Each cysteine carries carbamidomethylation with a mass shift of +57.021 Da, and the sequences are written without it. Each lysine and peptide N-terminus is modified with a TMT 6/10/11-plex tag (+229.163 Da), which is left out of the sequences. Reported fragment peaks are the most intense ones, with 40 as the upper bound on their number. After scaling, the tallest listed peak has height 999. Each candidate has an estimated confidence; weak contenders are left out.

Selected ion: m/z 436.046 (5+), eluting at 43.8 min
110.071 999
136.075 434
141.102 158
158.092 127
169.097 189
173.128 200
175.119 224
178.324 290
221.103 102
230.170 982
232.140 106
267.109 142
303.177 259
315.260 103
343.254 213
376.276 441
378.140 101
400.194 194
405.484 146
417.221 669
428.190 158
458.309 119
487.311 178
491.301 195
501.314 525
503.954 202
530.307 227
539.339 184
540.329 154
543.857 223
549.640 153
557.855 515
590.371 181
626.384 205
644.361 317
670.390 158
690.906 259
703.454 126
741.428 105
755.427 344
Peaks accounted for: y1 175.119; y2 232.140; y3 303.177; y4 417.221; y5 530.307; b1 343.254; b3 644.361; b4++ 501.314; b5++ 557.855; b6++ 626.384; b7++ 690.906; b8++ 755.427; b8+++ 503.954; b9+++ 549.640; y1-NH3 158.092; y4-NH3 400.194; a1 315.260; internal HE 267.109; immonium H 110.071; intact tag 230.170
Proposed sequence: IWDKLHEEHINAGR (99%)
Elemental formula: C92[13C]8H156N26[15N]2O26
Calculated mass: 2175.1955 Da
Matched intensity: 64%
Bonds covered: 12 of 13
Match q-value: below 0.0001
Source protein: Syntaxin-17 (STX17, P56962)
Position in protein: 47-60
Protein's organism: Homo sapiens
Neutral mass: 2175.194 Da
Residues the ladder does not order: W2-D3

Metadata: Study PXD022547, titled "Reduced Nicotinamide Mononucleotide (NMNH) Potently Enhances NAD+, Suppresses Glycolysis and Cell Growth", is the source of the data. The biological source of the sample is Homo sapiens. Sample conditions: material: cultured cells. Protease used: trypsin. MS instrument: Orbitrap Fusion Lumos | fragmentation: HCD.